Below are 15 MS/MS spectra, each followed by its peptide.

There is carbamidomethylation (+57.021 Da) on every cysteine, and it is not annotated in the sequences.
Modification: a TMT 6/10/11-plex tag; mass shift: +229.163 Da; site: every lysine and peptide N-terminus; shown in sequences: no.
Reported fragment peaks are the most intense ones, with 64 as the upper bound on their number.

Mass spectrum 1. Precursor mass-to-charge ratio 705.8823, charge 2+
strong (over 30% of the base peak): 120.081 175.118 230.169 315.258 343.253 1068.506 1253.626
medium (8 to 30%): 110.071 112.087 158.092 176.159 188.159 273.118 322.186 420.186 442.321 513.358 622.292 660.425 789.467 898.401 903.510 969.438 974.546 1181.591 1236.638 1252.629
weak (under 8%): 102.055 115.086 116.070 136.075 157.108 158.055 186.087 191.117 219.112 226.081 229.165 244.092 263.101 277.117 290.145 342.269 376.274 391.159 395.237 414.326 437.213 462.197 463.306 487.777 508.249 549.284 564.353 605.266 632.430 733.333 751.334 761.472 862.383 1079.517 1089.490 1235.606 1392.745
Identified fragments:
175.12  y1 +R
290.15  y2 +D
437.21  y3 +F
508.25  y4 +A
622.29  y5 +N
751.33  y6 +E
898.40  y7 +F
969.44  y8 +A
1068.51  y9 +V
343.25  b1 +I
442.32  b2 +V
513.36  b3 +A
660.43  b4 +F
789.47  b5 +E
903.51  b6 +N
974.55  b7 +A
1236.64  b9 +FD
157.11  y1-H2O
158.09  y1-NH3
273.12  y2-NH3
420.19  y3-NH3
605.27  y5-NH3
315.26  a1
414.33  a2
632.43  a4
761.47  a5
186.09  NA internal
191.12  AF-CO internal
219.11  AF internal
226.08  EN-H2O internal
244.09  EN internal
263.10  FD internal
277.12  FE internal
391.16  FEN internal
462.20  AFEN internal
102.06  imm(E)
112.09  imm(R-NH3)
120.08  imm(F)
230.17  cleaved tag
Match: IVAFENAFDR
P(correct): 99%
Species: Nematostella vectensis
Precursor neutral mass: 1409.750 Da

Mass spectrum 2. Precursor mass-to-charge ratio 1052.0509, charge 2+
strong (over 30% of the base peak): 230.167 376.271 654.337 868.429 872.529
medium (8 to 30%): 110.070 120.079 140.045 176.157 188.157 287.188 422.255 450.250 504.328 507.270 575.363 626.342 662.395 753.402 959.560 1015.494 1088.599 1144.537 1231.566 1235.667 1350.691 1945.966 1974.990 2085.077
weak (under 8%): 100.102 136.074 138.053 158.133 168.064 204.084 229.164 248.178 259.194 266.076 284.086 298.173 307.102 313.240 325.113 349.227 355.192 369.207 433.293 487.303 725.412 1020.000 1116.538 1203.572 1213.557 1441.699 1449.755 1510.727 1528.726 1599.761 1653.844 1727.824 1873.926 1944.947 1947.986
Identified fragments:
376.27  y1 +K
504.33  y2 +Q
575.36  y3 +A
662.40  y4 +S
872.53  y6 +PI
959.56  y7 +S
1088.60  y8 +E
1235.67  y9 +F
1350.69  y10 +D
1449.76  y11 +V
1653.84  y13 +GF
287.19  b1 +G
450.25  b2 +Y
507.27  b3 +G
654.34  b4 +F
753.40  b5 +V
868.43  b6 +D
1015.49  b7 +F
1144.54  b8 +E
1231.57  b9 +S
1441.70  b11 +PI
1528.73  b12 +S
1599.76  b13 +A
1727.82  b14 +Q
487.30  y2-NH3
1213.56  b9-H2O
1510.73  b12-H2O
259.19  a1
422.26  a2
626.34  a4
725.41  a5
1116.54  a8
1203.57  a9
298.17  SPI internal
369.21  PISA internal
120.08  imm(F)
136.07  imm(Y)
230.17  cleaved tag
Match: GYGFVDFESPISAQK
P(correct): 99%
Species: Nematostella vectensis
Precursor neutral mass: 2102.087 Da

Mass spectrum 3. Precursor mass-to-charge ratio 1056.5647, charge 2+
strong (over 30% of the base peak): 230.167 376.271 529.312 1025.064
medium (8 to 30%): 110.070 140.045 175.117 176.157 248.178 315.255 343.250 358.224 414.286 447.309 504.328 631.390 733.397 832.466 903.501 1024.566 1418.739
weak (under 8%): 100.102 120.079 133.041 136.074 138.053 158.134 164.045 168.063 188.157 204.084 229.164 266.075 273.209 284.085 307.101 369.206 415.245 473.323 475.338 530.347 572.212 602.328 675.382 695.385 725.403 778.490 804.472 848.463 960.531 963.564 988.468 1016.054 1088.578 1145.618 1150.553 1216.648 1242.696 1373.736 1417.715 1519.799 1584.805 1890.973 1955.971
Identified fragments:
376.27  y1 +K
447.31  y2 +A
695.39  y4 +TM[Oxidation]
343.25  b1 +L
414.29  b2 +A
529.31  b3 +D
733.40  b5 +FG
832.47  b6 +V
903.50  b7 +A
960.53  b8 +G
1088.58  b9 +Q
530.35  y3-CH4SO
631.39  y4-CH4SO
1145.62  y9-CH4SO
1418.74  y12-H2O
315.26  a1
804.47  a6
1024.57  precursor-CH4SO 2+
120.08  imm(F)
230.17  cleaved tag
Match: LADFGVAGQLTDTM[Oxidation]AK
P(correct): 99%
Species: Nematostella vectensis
Precursor neutral mass: 2111.115 Da

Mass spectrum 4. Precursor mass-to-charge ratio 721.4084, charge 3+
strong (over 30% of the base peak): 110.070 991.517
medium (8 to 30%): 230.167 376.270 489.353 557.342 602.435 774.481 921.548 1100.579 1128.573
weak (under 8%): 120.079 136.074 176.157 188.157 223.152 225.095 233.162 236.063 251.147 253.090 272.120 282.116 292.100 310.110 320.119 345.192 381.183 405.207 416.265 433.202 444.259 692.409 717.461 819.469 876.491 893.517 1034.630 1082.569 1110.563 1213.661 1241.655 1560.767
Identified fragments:
376.27  y1 +K
489.35  y2 +L
602.44  y3 +I
717.46  y4 +D
774.48  y5 +G
921.55  y6 +F
1034.63  y7 +I
345.19  b1 +D
444.26  b2 +V
557.34  b3 +L
819.47  b5 +YV
876.49  b6 +G
991.52  b7 +D
1128.57  b8 +H
1241.66  b9 +I
1560.77  b12 +FGD
1110.56  b8-H2O
416.27  a2
1100.58  a8
1213.66  a9
223.15  HI-CO internal
225.10  DH-CO internal
251.15  HI internal
253.09  DH internal
272.12  VGD internal
310.11  GDH internal
320.12  FGD internal
433.20  IFGD internal
110.07  imm(H)
120.08  imm(F)
136.07  imm(Y)
230.17  cleaved tag
Match: DVLYVGDHIFGDILK
P(correct): 99%
Species: Nematostella vectensis
Precursor neutral mass: 2161.203 Da

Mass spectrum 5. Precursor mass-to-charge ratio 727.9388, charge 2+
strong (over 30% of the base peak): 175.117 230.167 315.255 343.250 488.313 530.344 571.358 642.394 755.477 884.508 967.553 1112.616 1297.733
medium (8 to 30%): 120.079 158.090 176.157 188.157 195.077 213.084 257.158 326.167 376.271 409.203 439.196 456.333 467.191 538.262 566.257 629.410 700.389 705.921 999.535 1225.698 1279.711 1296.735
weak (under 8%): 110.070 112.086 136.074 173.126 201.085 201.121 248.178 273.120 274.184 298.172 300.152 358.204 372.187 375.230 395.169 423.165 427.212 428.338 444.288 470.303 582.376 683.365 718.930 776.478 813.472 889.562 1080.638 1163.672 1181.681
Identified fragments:
175.12  y1 +R
274.18  y2 +V
375.23  y3 +T
488.31  y4 +I
700.39  y6 +PD
813.47  y7 +L
884.51  y8 +A
999.54  y9 +D
1112.62  y10 +L
343.25  b1 +L
456.33  b2 +L
571.36  b3 +D
642.39  b4 +A
755.48  b5 +L
967.55  b7 +PD
1080.64  b8 +I
1181.68  b9 +T
158.09  y1-NH3
257.16  y2-NH3
358.20  y3-NH3
470.30  y4-H2O
683.37  y6-NH3
1163.67  b9-H2O
315.26  a1
428.34  a2
718.93  precursor-H2O 2+
173.13  TV-CO internal
201.12  TV internal
213.08  PD internal
300.15  LDA internal
326.17  LPD internal
427.21  PDIT internal
112.09  imm(R-NH3)
230.17  cleaved tag
Match: LLDALPDITVR
P(correct): 99%
Species: Nematostella vectensis
Precursor neutral mass: 1453.863 Da

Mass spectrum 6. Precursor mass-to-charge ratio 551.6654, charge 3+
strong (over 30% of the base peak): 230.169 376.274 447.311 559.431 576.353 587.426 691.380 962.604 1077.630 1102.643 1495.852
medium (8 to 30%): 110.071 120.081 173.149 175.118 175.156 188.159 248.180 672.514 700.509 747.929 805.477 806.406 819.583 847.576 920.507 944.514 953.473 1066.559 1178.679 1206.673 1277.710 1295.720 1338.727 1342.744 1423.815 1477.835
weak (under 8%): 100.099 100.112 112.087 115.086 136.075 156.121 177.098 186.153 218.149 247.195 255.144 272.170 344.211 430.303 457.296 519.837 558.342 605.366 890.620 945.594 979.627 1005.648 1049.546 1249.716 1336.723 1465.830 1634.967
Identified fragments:
376.27  y1 +K
447.31  y2 +A
576.35  y3 +E
691.38  y4 +D
806.41  y5 +D
953.47  y6 +F
1066.56  y7 +L
587.43  b1 +K
700.51  b2 +L
847.58  b3 +F
962.60  b4 +D
1077.63  b5 +D
1206.67  b6 +E
1277.71  b7 +A
558.34  y3-H2O
559.43  a1
672.51  a2
819.58  a3
1178.68  a6
1249.72  a7
120.08  imm(F)
230.17  cleaved tag
Match: KLFDDEAK
P(correct): 99%
Species: Nematostella vectensis
Precursor neutral mass: 1651.974 Da

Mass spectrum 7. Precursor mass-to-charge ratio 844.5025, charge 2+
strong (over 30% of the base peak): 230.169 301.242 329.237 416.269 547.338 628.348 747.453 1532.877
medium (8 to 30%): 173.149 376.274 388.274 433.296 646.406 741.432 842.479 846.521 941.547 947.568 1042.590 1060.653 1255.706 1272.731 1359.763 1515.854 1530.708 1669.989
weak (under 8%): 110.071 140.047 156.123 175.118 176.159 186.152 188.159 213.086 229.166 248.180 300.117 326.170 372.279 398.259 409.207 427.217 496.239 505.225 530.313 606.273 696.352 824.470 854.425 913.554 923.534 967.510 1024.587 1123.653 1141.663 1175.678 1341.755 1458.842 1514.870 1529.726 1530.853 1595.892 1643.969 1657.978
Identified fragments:
376.27  y1 +K
433.30  y2 +G
547.34  y3 +N
646.41  y4 +V
747.45  y5 +T
846.52  y6 +V
947.57  y7 +T
1060.65  y8 +L
1175.68  y9 +D
1272.73  y10 +P
1359.76  y11 +S
329.24  b1 +V
416.27  b2 +S
628.35  b4 +PD
741.43  b5 +L
842.48  b6 +T
941.55  b7 +V
1042.59  b8 +T
1141.66  b9 +V
1255.71  b10 +N
530.31  y3-NH3
1341.76  y11-H2O
398.26  b2-H2O
824.47  b6-H2O
923.53  b7-H2O
1024.59  b8-H2O
1123.65  b9-H2O
301.24  a1
388.27  a2
913.55  a7
213.09  PD internal
300.12  SPD internal
326.17  PDL internal
427.22  PDLT internal
230.17  cleaved tag
Match: VSPDLTVTVNGK
P(correct): 99%
Species: Nematostella vectensis
Precursor neutral mass: 1686.990 Da

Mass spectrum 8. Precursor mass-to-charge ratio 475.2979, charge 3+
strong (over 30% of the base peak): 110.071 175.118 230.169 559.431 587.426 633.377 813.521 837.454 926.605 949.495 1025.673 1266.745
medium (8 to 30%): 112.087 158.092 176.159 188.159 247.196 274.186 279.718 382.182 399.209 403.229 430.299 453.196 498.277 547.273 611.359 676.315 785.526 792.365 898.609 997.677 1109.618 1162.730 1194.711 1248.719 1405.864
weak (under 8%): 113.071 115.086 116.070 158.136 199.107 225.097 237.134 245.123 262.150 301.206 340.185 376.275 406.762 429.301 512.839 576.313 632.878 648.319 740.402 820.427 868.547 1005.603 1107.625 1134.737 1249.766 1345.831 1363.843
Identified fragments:
175.12  y1 +R
262.15  y2 +S
399.21  y3 +H
498.28  y4 +V
611.36  y5 +I
740.40  y6 +E
837.45  y7 +P
587.43  b1 +K
813.52  b3 +PE
926.61  b4 +I
1025.67  b5 +V
1162.73  b6 +H
1249.77  b7 +S
158.09  y1-NH3
245.12  y2-NH3
382.18  y3-NH3
820.43  y7-NH3
559.43  a1
785.53  a3
898.61  a4
997.68  a5
1134.74  a6
225.10  HS internal
237.13  VH internal
340.19  PEI internal
576.31  PEIVH internal
110.07  imm(H)
112.09  imm(R-NH3)
230.17  cleaved tag
Match: KPEIVHSR
P(correct): 99%
Species: Nematostella vectensis
Precursor neutral mass: 1422.872 Da

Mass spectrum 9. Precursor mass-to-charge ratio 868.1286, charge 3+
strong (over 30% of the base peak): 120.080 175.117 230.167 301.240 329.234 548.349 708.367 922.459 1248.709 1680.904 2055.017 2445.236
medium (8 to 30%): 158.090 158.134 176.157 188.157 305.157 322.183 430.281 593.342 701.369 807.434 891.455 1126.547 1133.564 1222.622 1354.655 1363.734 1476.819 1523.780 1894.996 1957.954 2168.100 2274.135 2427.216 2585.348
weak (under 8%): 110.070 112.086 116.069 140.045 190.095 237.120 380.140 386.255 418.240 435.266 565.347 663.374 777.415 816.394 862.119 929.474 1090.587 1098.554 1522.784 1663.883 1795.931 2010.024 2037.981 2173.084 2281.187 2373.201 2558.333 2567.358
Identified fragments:
175.12  y1 +R
322.18  y2 +F
435.27  y3 +L
548.35  y4 +L
663.37  y5 +D
777.42  y6 +N
891.46  y7 +N
1248.71  y8 +K
1363.73  y9 +D
1476.82  y10 +L
1680.90  y12 +GF
1795.93  y13 +D
1895.00  y14 +V
2010.02  y15 +D
2173.08  y16 +Y
2274.14  y17 +T
329.23  b1 +V
430.28  b2 +T
593.34  b3 +Y
708.37  b4 +D
807.43  b5 +V
922.46  b6 +D
1126.55  b8 +GF
1354.66  b10 +LD
2055.02  b14
2168.10  b15 +L
2281.19  b16 +L
158.09  y1-NH3
305.16  y2-NH3
418.24  y3-NH3
1663.88  y12-NH3
2037.98  b14-NH3
301.24  a1
565.35  a3
1098.55  a8
862.12  precursor-H2O 3+
380.14  TYD internal
701.37  DKNN internal
112.09  imm(R-NH3)
120.08  imm(F)
230.17  cleaved tag
Match: VTYDVDGFLDKNNDLLFR
P(correct): 99%
Species: Nematostella vectensis
Precursor neutral mass: 2601.364 Da

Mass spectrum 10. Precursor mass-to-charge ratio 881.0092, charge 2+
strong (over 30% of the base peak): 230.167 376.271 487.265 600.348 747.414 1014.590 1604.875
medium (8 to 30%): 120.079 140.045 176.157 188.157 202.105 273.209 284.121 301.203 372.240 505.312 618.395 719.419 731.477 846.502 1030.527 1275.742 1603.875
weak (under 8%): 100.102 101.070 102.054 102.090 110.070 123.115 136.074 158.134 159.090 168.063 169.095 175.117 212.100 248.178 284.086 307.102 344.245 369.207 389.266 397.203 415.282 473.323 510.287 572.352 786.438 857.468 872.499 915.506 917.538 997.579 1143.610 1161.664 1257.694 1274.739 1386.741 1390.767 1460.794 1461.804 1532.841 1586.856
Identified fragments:
376.27  y1 +K
505.31  y2 +E
618.40  y3 +L
731.48  y4 +L
846.50  y5 +D
917.54  y6 +A
1014.59  y7 +P
1161.66  y8 +F
1274.74  y9 +L
1460.79  y11 +AD
301.20  b1 +A
372.24  b2 +A
487.27  b3 +D
600.35  b4 +L
747.41  b5 +F
915.51  b7 +PA
1030.53  b8 +D
1143.61  b9 +L
273.21  a1
344.25  a2
572.35  a4
719.42  a5
169.10  PA internal
284.12  PAD internal
397.20  PADL internal
510.29  PADLL internal
102.05  imm(E)
120.08  imm(F)
230.17  cleaved tag
Match: AADLFPADLLEK
P(correct): 99%
Species: Nematostella vectensis
Precursor neutral mass: 1760.004 Da

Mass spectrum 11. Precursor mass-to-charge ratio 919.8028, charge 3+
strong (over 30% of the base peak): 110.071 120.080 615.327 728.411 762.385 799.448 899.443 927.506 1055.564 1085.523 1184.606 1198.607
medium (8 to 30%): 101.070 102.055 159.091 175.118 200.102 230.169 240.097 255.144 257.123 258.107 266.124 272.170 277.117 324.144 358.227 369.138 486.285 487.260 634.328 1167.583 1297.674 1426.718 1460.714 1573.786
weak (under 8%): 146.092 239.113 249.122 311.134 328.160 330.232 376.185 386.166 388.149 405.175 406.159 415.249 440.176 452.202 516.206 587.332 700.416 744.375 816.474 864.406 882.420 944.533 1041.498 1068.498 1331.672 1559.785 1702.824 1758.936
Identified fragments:
175.12  y1 +R
272.17  y2 +P
487.26  y5 +GGT
634.33  y6 +F
762.39  y7 +Q
899.44  y8 +H
1085.52  y9 +W
1198.61  y10 +L
1297.67  y11 +V
1426.72  y12 +E
1573.79  y13 +F
1702.82  y14 +E
358.23  b1 +Q
415.25  b2 +G
486.29  b3 +A
615.33  b4 +E
728.41  b5 +I
799.45  b6 +A
927.51  b7 +Q
1055.56  b8 +Q
1184.61  b9 +E
1331.67  b10 +F
1460.71  b11 +E
1559.79  b12 +V
255.14  y2-NH3
744.38  y7-H2O
882.42  y8-NH3
1068.50  y9-NH3
1167.58  b9-NH3
330.23  a1
587.33  a4
700.42  a5
200.10  AQ internal
240.10  QE-H2O internal
249.12  EF-CO internal
257.12  QQ internal
258.11  QE internal
266.12  HQ internal
277.12  EF internal
324.14  WH internal
328.16  AQQ internal
376.19  FEV internal
386.17  QQE internal
388.15  EFE-H2O internal
405.18  QEF internal
406.16  EFE internal
452.20  WHQ internal
101.07  imm(Q)
102.06  imm(E)
110.07  imm(H)
120.08  imm(F)
159.09  imm(W)
230.17  cleaved tag
Match: QGAEIAQQEFEVLWHQFGGTPR
P(correct): 99%
Species: Nematostella vectensis
Precursor neutral mass: 2756.387 Da

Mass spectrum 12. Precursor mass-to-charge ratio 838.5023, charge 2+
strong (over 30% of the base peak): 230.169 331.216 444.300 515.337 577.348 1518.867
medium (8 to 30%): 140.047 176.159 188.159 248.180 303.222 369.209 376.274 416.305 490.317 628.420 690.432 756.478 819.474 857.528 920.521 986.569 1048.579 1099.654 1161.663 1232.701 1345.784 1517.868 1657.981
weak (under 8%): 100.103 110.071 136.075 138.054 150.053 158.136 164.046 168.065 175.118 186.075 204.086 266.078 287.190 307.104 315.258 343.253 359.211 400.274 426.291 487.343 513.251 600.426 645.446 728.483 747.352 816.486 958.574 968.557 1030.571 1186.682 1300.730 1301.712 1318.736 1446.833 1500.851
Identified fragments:
376.27  y1 +K
490.32  y2 +N
577.35  y3 +S
690.43  y4 +L
819.47  y5 +E
920.52  y6 +T
1048.58  y7 +Q
1161.66  y8 +L
1232.70  y9 +A
1345.78  y10 +L
331.22  b1 +T
444.30  b2 +L
515.34  b3 +A
628.42  b4 +L
756.48  b5 +Q
857.53  b6 +T
986.57  b7 +E
1099.65  b8 +L
1186.68  b9 +S
1300.73  b10 +N
1030.57  y7-H2O
426.29  b2-H2O
968.56  b7-H2O
303.22  a1
416.31  a2
487.34  a3
600.43  a4
728.48  a5
958.57  a7
230.17  cleaved tag
Match: TLALQTELSNK
P(correct): 99%
Species: Nematostella vectensis
Precursor neutral mass: 1674.990 Da

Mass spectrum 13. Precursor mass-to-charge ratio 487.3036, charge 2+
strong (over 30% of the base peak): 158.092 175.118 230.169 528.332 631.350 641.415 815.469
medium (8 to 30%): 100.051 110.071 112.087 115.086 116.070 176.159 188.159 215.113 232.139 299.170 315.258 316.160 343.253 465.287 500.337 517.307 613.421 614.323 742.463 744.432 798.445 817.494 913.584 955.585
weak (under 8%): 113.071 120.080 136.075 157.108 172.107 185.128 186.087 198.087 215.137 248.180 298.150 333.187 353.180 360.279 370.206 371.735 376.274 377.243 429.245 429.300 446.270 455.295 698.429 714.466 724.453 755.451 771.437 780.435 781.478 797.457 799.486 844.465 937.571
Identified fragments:
175.12  y1 +R
232.14  y2 +G
333.19  y3 +T
446.27  y4 +L
517.31  y5 +A
631.35  y6 +N
343.25  b1 +I
528.33  b3 +NA
641.42  b4 +L
742.46  b5 +T
799.49  b6 +G
157.11  y1-H2O
158.09  y1-NH3
215.11  y2-NH3
316.16  y3-NH3
429.25  y4-NH3
614.32  y6-NH3
724.45  b5-H2O
781.48  b6-H2O
315.26  a1
429.30  a2
500.34  a3
613.42  a4
714.47  a5
185.13  AL internal
186.09  NA internal
215.14  LT internal
299.17  NAL internal
112.09  imm(R-NH3)
230.17  cleaved tag
Match: INALTGR
P(correct): 99%
Species: Nematostella vectensis
Precursor neutral mass: 972.593 Da

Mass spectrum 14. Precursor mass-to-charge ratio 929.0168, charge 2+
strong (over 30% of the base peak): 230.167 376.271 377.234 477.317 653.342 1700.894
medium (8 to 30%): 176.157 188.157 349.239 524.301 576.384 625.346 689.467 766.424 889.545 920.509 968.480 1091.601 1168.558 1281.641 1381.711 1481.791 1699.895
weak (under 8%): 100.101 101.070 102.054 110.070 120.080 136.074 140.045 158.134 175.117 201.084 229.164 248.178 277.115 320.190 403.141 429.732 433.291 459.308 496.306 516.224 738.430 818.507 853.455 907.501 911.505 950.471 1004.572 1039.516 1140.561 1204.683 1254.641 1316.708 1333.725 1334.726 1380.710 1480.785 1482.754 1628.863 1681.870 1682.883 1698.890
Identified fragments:
376.27  y1 +K
477.32  y2 +T
576.38  y3 +V
689.47  y4 +L
818.51  y5 +E
889.55  y6 +A
1004.57  y7 +D
1091.60  y8 +S
1204.68  y9 +L
1333.73  y10 +E
1480.79  y11 +F
377.23  b1 +F
524.30  b2 +F
653.34  b3 +E
766.42  b4 +L
853.46  b5 +S
968.48  b6 +D
1039.52  b7 +A
1168.56  b8 +E
1281.64  b9 +L
1380.71  b10 +V
459.31  y2-H2O
1316.71  y10-NH3
950.47  b6-H2O
349.24  a1
496.31  a2
625.35  a3
738.43  a4
1140.56  a8
201.08  AE internal
277.12  FE internal
403.14  SDAE internal
102.05  imm(E)
120.08  imm(F)
230.17  cleaved tag
Match: FFELSDAELVTK
P(correct): 99%
Species: Nematostella vectensis
Precursor neutral mass: 1856.019 Da

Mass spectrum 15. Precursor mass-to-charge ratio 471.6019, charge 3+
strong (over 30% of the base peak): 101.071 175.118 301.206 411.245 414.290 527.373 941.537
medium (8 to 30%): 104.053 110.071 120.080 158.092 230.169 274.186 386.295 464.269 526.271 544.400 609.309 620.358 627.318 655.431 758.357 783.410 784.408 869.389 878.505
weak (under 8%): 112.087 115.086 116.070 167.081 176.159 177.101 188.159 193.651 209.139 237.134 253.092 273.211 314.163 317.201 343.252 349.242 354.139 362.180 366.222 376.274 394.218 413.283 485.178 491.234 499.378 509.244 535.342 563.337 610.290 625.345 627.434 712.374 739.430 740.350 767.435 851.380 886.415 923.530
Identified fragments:
175.12  y1 +R
274.19  y2 +V
411.25  y3 +H
526.27  y4 +D
627.32  y5 +T
314.16  y5 2+
758.36  y6 +M
886.42  y7 +Q
301.21  b1 +A
414.29  b2 +I
527.37  b3 +L
655.43  b4 +Q
158.09  y1-NH3
394.22  y3-NH3
509.24  y4-NH3
609.31  y5-H2O
610.29  y5-NH3
740.35  y6-H2O
869.39  y7-NH3
273.21  a1
386.30  a2
499.38  a3
627.43  a4
209.14  HV-CO internal
237.13  HV internal
253.09  DH internal
354.14  TDH internal
485.18  MTDH internal
101.07  imm(Q)
104.05  imm(M)
110.07  imm(H)
112.09  imm(R-NH3)
230.17  cleaved tag
Match: AILQMTDHVR
P(correct): 99%
Precursor neutral mass: 1411.784 Da

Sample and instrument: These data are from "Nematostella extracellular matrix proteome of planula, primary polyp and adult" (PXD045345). The sample analysed here came from Nematostella vectensis. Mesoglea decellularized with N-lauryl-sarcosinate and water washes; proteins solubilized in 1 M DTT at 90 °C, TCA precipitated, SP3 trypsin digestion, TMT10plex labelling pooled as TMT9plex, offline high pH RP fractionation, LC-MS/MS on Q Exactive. The proteins underwent trypsin digestion. Instrument: Q Exactive.